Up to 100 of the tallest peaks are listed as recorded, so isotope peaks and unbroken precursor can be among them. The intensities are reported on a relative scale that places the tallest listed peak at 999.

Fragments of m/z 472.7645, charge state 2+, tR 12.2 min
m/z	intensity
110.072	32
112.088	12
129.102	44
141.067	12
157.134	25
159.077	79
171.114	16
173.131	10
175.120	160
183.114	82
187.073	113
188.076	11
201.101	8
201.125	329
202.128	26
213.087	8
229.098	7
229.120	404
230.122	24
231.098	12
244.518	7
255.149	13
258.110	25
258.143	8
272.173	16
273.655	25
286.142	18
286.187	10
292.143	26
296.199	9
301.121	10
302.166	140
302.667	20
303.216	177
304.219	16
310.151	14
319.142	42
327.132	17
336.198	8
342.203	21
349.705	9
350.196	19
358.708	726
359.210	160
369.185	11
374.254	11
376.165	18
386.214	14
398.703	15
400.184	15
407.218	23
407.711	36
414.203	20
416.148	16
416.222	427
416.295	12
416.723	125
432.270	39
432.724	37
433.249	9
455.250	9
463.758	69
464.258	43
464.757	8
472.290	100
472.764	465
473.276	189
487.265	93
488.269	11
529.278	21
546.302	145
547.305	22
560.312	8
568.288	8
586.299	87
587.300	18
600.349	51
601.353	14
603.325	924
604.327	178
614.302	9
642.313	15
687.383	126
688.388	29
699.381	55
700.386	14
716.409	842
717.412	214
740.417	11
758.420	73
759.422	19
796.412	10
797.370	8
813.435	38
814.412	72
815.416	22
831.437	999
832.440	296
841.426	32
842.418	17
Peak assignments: 112.088 imm R-NH3, 171.114 int. LG, 175.120 y_1, 201.125 a_2, 202.128 a_2 13C, 229.120 b_2, 230.122 b_2 13C, 273.655 y_4++, 286.142 int. DLG, 286.187 y_2-NH3, 302.166 y_5++, 302.667 y_5++ 13C, 303.216 y_2, 304.219 y_2 13C, 342.203 b_3, 349.705 y_6-H2O++, 350.196 y_6-NH3++, 358.708 y_6++, 359.210 y_6++ 13C, 400.184 int. DLGN, 407.218 y_7-H2O++, 407.711 y_7-NH3++, 414.203 int. LGNE, 416.222 y_7++, 416.723 y_7++ 13C, 463.758 parent-H2O++, 464.258 parent-H2O++ 13C, 464.757 parent-H2O++ 13C2, 472.764 parent++, 529.278 y_4-NH3, 546.302 y_4, 547.305 y_4 13C, 586.299 y_5-NH3, 587.300 y_5-NH3 13C, 603.325 y_5, 604.327 y_5 13C, 642.313 b_6, 699.381 y_6-NH3, 700.386 y_6-NH3 13C, 716.409 y_6, 717.412 y_6 13C, 814.412 y_7-NH3, 815.416 y_7-NH3 13C, 831.437 y_7, 832.440 y_7 13C
Best hit: IDLGNEKR
Reliability: 0.99
Chemical formula: C39H69N13O14
Mass error: +6.1 ppm
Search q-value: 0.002
Cleavage: one end was not made by the enzyme
Order taken from the database: N5-E6

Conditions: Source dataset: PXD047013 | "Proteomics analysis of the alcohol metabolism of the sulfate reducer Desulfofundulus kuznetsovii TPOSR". The sample comes from Desulfofundulus sp. TPOSR. Experimental condition: strain: TPOSR (DSM 110707); genome: GCF_011393055.1; material: cells; treatment: methanol (20 mM) as electron donor; time: mid-exponential phase. Protease for the digest: trypsin. Fragment spectra were generated by HCD and measured on Orbitrap Exploris 480.